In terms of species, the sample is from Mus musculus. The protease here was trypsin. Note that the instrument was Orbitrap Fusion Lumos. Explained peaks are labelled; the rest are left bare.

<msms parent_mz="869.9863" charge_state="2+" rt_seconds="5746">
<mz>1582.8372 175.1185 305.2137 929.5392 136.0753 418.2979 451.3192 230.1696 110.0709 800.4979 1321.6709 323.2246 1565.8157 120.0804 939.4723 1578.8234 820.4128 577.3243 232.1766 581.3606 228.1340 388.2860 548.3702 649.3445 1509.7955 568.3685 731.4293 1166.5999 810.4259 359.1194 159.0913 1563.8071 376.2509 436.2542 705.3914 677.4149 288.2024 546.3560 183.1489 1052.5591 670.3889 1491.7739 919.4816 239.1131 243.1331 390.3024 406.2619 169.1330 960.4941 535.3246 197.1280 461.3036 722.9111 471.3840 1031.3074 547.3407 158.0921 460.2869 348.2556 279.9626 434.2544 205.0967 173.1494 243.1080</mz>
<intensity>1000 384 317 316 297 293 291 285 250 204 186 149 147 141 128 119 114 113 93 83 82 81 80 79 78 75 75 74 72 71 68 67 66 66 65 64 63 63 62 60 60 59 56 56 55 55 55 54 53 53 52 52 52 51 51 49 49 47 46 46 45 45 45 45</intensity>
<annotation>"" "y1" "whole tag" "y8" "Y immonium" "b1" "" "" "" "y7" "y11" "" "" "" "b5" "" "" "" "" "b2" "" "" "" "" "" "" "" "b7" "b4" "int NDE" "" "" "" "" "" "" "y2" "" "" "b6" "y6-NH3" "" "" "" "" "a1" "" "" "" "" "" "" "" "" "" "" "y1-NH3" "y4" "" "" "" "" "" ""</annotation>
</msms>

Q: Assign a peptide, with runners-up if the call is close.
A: (+304.21)-LYNDEINIATLR, probability 0.99